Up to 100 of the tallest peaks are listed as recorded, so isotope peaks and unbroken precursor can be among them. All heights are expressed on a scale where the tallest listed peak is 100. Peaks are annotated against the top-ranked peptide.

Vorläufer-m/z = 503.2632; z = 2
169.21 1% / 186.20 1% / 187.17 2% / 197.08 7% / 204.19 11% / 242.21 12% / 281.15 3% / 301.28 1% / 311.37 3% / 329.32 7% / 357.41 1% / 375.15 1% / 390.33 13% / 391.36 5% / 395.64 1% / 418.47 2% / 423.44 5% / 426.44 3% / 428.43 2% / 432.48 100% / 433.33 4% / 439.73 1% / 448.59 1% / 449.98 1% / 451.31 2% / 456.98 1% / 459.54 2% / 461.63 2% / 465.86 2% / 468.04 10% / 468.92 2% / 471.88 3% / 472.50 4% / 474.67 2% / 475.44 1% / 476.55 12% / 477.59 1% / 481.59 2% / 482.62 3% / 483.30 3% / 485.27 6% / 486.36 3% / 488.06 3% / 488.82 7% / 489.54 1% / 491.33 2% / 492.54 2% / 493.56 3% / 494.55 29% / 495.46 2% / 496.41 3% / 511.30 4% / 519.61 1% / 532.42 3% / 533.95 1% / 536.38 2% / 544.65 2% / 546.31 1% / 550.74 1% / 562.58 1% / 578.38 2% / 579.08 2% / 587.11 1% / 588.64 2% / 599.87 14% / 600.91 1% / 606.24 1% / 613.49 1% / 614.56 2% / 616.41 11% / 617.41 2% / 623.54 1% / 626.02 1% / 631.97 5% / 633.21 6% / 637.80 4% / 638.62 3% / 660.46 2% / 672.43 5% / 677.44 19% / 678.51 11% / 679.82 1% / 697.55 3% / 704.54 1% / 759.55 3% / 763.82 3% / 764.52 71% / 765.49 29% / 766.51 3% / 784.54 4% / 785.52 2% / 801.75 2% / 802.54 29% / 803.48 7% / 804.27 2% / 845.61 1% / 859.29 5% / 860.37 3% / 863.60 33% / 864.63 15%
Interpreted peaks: 432.48 y7++, 764.52 y6, 863.60 y7, 494.55 precursor-H2O++, 765.49 y6 isotope, 802.54 b7, 677.44 y5, 864.63 y7 isotope, 390.33 y3, 242.21 b3, 204.19 y2, 616.41 b6, 678.51 y5 isotope, 468.04 y8++, 329.32 b4, 803.48 b7 isotope, 391.36 y3 isotope, 784.54 b7-H2O, 617.41 b6 isotope, 785.52 b7-H2O isotope
Hits:
1. AAVSC[Propionamide]LWGK - fair
Measured neutral mass: 1004.512 Da

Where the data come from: Sample from Mus musculus. Proteins were digested with trypsin. Instrument used: LTQ Orbitrap. Fragmentation used: CID. Fragment tolerance: 0.5 m/z.